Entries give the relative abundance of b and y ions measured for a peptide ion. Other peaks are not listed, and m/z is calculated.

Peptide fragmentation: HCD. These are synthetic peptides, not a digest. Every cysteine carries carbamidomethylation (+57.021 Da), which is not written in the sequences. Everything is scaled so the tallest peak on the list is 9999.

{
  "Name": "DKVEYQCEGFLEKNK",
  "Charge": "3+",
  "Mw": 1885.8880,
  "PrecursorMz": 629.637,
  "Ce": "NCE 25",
  "masses": [147.113, 244.129, 261.156, 343.198, 418.237, 472.240, 518.293, 562.774, 631.377, 635.304, 708.335, 763.362, 772.856, 822.390, 835.467],
  "heights": [6967, 3359, 791, 1947, 1130, 1838, 1319, 961, 1376, 1133, 3310, 1063, 6298, 9999, 2871],
  "ion": ["y1", "b2", "y2", "b3", "y7^2", "b4", "y4", "y9^2", "y5", "b5", "y11^2", "b6", "y12^2", "y13^2", "y7"]
}

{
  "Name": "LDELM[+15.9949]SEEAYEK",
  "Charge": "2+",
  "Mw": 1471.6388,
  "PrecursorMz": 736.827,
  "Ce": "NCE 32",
  "masses": [147.113, 229.118, 276.155, 358.161, 439.219, 471.245, 510.256, 639.298, 855.373, 1002.408, 1115.493],
  "heights": [7314, 8339, 4187, 9999, 3330, 2053, 4060, 3442, 7475, 5288, 4616],
  "ion": ["y1", "b2", "y2", "b3", "y3", "b4", "y4", "y5", "y7", "y8", "y9"]
}

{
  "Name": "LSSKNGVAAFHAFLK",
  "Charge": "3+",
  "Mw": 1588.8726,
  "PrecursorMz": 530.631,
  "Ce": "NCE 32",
  "masses": [147.113, 201.123, 204.136, 260.197, 308.184, 343.695, 379.214, 381.719, 407.265, 417.237, 452.756, 478.302, 530.801, 556.796, 587.315, 587.822, 592.315, 615.361, 651.870, 665.849, 686.383, 695.385, 722.391, 738.902, 757.420, 762.430, 828.457, 833.467, 904.504, 1174.637],
  "heights": [9306, 6596, 934, 3017, 3591, 828, 890, 2544, 1614, 3134, 2074, 4116, 7973, 2470, 2467, 2741, 4235, 6782, 2895, 5195, 3469, 6537, 1698, 9999, 2719, 4904, 2746, 4130, 6650, 1539],
  "ion": ["y1", "b2", "y3^2", "y2", "y5^2", "b7^2", "b8^2", "y6^2", "y3", "y7^2", "y8^2", "y4", "y10^2", "b11^2", "b6", "y11^2", "b12^2", "y5", "y12^2", "b13^2", "b7", "y13^2", "b14^2", "y14^2", "b8", "y6", "b9", "y7", "y8", "y11"]
}

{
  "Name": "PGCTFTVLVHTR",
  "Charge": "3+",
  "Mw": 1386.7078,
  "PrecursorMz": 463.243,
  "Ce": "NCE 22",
  "masses": [155.081, 175.119, 207.116, 256.651, 276.167, 313.193, 315.112, 362.727, 413.226, 416.160, 486.785, 512.294, 537.309, 556.781, 563.228, 617.324, 625.378, 645.835, 664.276, 724.446, 763.344, 825.494, 876.428, 975.497],
  "heights": [1711, 436, 2287, 1924, 1549, 4802, 1236, 2324, 9120, 978, 1141, 9999, 2141, 1500, 812, 3606, 8627, 4868, 3413, 2169, 4528, 1188, 2025, 748],
  "ion": ["b2", "y1", "y3^2", "y4^2", "y2", "y5^2", "b3", "y6^2", "y3", "b4", "y8^2", "y4", "y9^2", "b10^2", "b5", "y10^2", "y5", "y11^2", "b6", "y6", "b7", "y7", "b8", "b9"]
}

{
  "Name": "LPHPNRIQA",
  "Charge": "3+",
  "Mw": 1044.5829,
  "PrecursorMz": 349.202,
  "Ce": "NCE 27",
  "masses": [211.144, 218.114, 331.198, 348.203, 349.701, 358.204, 414.746, 418.230, 466.757, 478.775, 487.299, 601.342, 698.394, 715.400, 835.453],
  "heights": [23, 58, 50, 281, 621, 145, 29, 1488, 1782, 61, 91, 362, 9999, 63, 207],
  "ion": ["b2", "y2", "y3", "b3", "y6^2", "b6^2", "b7^2", "y7^2", "y8^2", "b8^2", "y4", "y5", "y6", "b6", "y7"]
}

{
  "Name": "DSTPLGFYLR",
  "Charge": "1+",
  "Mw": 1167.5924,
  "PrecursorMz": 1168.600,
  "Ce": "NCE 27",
  "masses": [175.119, 718.341, 865.493, 881.404, 1053.573],
  "heights": [1232, 378, 617, 269, 9999],
  "ion": ["y1", "b7", "y7", "b8", "y9"]
}